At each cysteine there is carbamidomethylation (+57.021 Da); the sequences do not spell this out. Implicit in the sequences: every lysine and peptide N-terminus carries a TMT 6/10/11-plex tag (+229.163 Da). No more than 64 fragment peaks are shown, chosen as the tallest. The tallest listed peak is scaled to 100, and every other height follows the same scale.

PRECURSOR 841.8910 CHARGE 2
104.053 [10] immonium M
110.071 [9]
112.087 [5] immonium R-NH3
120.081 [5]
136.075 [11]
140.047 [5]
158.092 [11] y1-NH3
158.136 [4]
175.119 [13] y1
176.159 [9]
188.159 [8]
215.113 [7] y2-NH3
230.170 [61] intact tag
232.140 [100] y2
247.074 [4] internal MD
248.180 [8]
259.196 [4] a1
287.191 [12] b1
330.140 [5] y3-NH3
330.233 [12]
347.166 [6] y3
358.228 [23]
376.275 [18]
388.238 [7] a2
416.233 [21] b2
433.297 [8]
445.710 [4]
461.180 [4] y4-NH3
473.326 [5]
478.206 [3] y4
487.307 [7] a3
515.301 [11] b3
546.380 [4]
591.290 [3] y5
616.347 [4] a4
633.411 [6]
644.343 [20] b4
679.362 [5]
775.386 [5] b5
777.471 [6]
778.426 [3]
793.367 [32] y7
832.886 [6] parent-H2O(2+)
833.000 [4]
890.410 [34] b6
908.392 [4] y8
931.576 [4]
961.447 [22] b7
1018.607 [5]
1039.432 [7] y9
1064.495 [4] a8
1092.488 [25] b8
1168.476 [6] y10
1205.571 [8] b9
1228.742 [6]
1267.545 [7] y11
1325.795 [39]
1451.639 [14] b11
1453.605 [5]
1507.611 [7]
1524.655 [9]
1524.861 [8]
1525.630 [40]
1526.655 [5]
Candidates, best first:
1. GEVEMDAMIMDGR	firm
Share of listed intensity explained: 63%; Bond coverage: 12 of 12; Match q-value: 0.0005; Protein's organism: Nematostella vectensis; Residues whose order the peaks leave open: none

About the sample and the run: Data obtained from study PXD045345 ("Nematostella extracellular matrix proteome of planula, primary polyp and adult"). In terms of species, the sample is from Nematostella vectensis. The sample: material: decellularized mesoglea (extracellular matrix). The protease here was trypsin. The instrument was Q Exactive.